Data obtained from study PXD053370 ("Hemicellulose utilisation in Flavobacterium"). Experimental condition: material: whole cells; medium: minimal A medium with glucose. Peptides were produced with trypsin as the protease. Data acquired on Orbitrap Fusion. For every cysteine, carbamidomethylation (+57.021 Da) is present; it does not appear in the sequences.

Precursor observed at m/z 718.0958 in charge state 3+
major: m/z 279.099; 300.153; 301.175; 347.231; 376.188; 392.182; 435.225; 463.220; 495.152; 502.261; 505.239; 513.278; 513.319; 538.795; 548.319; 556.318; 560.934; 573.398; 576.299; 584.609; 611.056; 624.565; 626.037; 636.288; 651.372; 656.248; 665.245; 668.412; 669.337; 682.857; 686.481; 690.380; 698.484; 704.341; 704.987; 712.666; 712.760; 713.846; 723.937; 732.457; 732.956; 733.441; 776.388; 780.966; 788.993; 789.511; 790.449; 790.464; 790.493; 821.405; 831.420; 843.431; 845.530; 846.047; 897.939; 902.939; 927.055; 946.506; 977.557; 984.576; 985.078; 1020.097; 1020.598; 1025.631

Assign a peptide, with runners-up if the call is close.
IADYLIKPVNPNQILLSLK
Certainty: secure

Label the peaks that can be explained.
b3: 300.153
y3: 347.231
internal DYL: 392.182
a4: 435.225
b4: 463.220
y9^2+: 513.319
y5: 573.398
b5: 576.299
y12^2+: 668.412
y6: 686.481
y13-NH3^2+: 723.937
y13^2+: 732.457
y13^2+ isotope: 732.956
y14^2+: 788.993
b14^2+: 790.449
y15^2+: 845.530
y16^2+: 927.055
y17^2+: 984.576
y17^2+ isotope: 985.078
y18^2+: 1020.097
y18^2+ isotope: 1020.598
y9: 1025.631

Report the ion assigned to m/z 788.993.
m/z 788.993 is assigned as y14^2+, that is, the last 14 residues (IKPVNPNQILLSLK), charge 2+.

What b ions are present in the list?
b3, b4, b5 and b14.

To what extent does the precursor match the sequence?
Calculated m/z 718.0962 implies an error of -0.5 ppm.